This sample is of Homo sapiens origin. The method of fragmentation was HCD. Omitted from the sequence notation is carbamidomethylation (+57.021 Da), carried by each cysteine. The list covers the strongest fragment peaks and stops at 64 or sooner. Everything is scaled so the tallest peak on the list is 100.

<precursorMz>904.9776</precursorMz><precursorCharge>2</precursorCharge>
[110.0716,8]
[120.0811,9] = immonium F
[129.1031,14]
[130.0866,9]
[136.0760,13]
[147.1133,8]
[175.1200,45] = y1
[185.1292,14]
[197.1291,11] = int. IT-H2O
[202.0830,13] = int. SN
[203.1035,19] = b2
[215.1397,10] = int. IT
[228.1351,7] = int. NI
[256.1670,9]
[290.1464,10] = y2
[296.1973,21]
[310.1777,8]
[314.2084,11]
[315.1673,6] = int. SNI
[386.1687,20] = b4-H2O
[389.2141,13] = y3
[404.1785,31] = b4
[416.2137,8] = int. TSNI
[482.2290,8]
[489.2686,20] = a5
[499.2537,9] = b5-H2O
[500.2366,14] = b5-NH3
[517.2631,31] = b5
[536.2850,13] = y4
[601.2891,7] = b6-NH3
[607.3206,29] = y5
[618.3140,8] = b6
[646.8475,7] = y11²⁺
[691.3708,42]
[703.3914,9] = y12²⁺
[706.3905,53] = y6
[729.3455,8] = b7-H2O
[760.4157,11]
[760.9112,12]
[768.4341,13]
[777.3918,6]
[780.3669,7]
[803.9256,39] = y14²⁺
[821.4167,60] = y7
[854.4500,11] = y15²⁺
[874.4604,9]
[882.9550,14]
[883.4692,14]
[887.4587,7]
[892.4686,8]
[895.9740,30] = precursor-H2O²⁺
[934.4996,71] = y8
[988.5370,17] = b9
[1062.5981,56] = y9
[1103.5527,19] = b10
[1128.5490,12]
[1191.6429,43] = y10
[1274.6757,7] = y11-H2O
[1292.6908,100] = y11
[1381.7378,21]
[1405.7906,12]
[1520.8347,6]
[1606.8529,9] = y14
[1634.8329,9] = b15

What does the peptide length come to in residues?
Its length is 16 residues.

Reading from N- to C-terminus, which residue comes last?
Arginine (R).

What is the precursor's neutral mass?
From (m/z − 1.00728) × 2 we get 1807.941 Da.

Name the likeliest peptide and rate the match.
1. TTSNITEKIDVAFVDR (99%)

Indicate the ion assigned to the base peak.
That's y11 at m/z 1292.6908, in other words the last 11 residues (TEKIDVAFVDR), charge 1+.